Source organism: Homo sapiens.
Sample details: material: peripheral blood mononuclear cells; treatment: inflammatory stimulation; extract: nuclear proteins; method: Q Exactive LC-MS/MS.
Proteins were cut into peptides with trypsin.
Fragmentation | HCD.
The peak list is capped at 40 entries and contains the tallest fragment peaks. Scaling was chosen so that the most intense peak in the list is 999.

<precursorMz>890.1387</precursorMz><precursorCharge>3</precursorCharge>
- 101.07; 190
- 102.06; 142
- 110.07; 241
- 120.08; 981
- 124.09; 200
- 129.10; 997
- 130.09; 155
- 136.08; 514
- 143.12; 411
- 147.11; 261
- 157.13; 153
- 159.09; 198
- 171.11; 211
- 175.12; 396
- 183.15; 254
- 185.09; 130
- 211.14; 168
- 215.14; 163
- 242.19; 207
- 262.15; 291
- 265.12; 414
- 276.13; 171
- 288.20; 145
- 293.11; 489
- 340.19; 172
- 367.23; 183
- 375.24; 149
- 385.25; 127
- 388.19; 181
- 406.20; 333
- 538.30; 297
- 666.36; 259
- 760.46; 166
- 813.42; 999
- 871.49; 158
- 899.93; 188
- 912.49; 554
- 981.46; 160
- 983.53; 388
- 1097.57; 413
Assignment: EYIIKLEPIETNQNAVFQYISR
Estimated probability: 99%
Monoisotopic mass: 2667.3908 Da | Intensity explained: 73% | Cleavages seen: 12 of 21 | Taxon: Homo sapiens | Order not shown by the fragments: E1-Y2, I4-L6, E7-Q13
Ion assignments:
101.07  imm. Q
102.06  a1+
120.08  imm. F
136.08  imm. Y
143.12  internal-AV-CO
171.11  internal-AV
175.12  y1+
183.15  internal-PI-CO
211.14  internal-PI
242.19  internal-IK
262.15  y2+
265.12  a2+
276.13  internal-FQ
293.11  b2+
340.19  internal-LEP
375.24  y3+
388.19  b3-H2O+
406.20  b3+
538.30  y4+
666.36  y5+
760.46  b6+
813.42  y6+
871.49  b7-H2O+
912.49  y7+
983.53  y8+
1097.57  y9+